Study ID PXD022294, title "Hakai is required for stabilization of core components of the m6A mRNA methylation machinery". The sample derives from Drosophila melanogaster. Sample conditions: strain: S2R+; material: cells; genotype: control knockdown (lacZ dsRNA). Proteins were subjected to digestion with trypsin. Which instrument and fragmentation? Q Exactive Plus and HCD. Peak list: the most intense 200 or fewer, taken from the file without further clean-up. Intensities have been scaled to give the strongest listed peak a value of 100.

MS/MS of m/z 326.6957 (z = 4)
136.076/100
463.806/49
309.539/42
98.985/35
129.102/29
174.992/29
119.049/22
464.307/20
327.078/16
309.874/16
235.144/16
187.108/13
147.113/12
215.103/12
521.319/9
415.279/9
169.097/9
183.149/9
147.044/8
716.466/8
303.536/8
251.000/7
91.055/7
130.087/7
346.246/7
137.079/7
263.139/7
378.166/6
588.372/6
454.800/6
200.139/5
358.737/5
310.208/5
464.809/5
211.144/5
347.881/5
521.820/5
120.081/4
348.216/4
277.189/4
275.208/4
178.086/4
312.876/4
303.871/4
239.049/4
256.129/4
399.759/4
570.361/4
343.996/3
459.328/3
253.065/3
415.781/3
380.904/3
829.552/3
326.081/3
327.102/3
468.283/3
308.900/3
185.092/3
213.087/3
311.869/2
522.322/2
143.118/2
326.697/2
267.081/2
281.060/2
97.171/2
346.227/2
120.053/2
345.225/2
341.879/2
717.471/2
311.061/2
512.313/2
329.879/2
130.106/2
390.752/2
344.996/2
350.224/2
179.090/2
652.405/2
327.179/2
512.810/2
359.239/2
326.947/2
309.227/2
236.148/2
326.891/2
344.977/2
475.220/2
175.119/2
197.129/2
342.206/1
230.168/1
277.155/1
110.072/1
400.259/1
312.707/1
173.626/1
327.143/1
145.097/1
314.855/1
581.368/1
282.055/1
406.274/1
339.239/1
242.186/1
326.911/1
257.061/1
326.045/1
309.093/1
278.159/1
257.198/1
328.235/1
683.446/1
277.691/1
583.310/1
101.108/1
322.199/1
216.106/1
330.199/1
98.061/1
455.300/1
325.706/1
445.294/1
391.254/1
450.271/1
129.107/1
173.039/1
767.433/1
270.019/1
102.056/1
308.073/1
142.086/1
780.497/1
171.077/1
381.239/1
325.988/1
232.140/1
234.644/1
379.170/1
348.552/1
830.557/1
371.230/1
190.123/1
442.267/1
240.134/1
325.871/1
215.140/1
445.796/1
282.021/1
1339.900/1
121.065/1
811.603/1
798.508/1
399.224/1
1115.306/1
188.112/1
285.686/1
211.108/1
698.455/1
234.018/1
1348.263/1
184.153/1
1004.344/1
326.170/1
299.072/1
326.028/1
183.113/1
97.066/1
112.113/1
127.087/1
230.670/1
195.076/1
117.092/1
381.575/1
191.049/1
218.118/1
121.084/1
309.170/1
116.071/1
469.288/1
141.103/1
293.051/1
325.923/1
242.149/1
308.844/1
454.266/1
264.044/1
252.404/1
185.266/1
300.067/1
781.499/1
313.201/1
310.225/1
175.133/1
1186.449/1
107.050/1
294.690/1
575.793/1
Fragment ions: y1 +K at 147.113 | y2 +K at 275.208 | y3 +A at 346.246 | y3^2 at 173.626 | y4 +I at 459.328 | y4^2 at 230.168 | y5 +E at 588.372 | y5^2 at 294.690 | y6 +K at 716.466 | y6^2 at 358.737 | y7 +L at 829.552 | y7^2 at 415.279 | y7^3 at 277.189 | y8^2 +P at 463.806 | y8^3 at 309.539 | y9^2 +D at 521.319 | y9^3 at 347.881 | y10^3 +V at 380.904 | b2 +YV at 263.139 | b3 +D at 378.166 | b4 +P at 475.220 | y1-H2O at 129.102 | y1-NH3 at 130.087 | y2-H2O at 257.198 | y3-H2O at 328.235 | y5-H2O at 570.361 | y5-H2O^2 at 285.686 | y6-H2O at 698.455 | y6-NH3^2 at 350.224 | y7-H2O^2 at 406.274 | y8-H2O^2 at 454.800 | y9-H2O^2 at 512.313 | a2 at 235.144 | precursor^4 at 326.697 | internal PL-CO at 183.149 | internal DP-CO at 185.092 | internal VD-CO at 187.108 | internal AK at 200.139 | internal PL at 211.144 | internal DP at 213.087 | internal VD at 215.103 | internal LK at 242.186 | internal DPL at 326.170 | internal PLK at 339.239 | internal LKE at 371.230 | internal KEIA at 442.267 | internal DPLK at 454.266 | internal PLKE at 468.283 | internal PLKEI at 581.368 | internal PLKEIA at 652.405 | imm. K at 101.108 | imm. E at 102.056 | imm. Y at 136.076 | y1-H2O 13C at 130.106 | imm. Y 13C at 137.079 | internal PL-CO 13C at 184.153 | internal VD-CO 13C at 188.112 | internal VD 13C at 216.106 | y4^2 13C at 230.670 | a2 13C at 236.148 | y8^3 13C at 309.874 | y8^3 13C2 at 310.208 | precursor^4 13C at 326.947 | y9^3 13C at 348.216 | y9^3 13C2 at 348.552 | y6^2 13C at 359.239 | b3 13C at 379.170 | y10^3 13C at 381.239 | y10^3 13C2 at 381.575 | y7^2 13C at 415.781 | y8-H2O^2 13C at 455.300 | y8^2 13C at 464.307 | y8^2 13C2 at 464.809 | internal PLKE 13C at 469.288 | y9^2 13C at 521.820 | y9^2 13C2 at 522.322 | y6 13C at 717.471 | y7 13C at 830.557
Possible identities: {"YVDPLKEIAKK": "99%"}
Formula: C61H102N14O17
Mass error: -0.8 ppm
Backbone bonds with an ion: 10 of 10
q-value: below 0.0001
Protein: Protein disulfide-isomerase (Pdi, P54399)
Residues: 271-281
Organism: Drosophila melanogaster
Observed mass: 1302.754 Da
Order taken from the database: none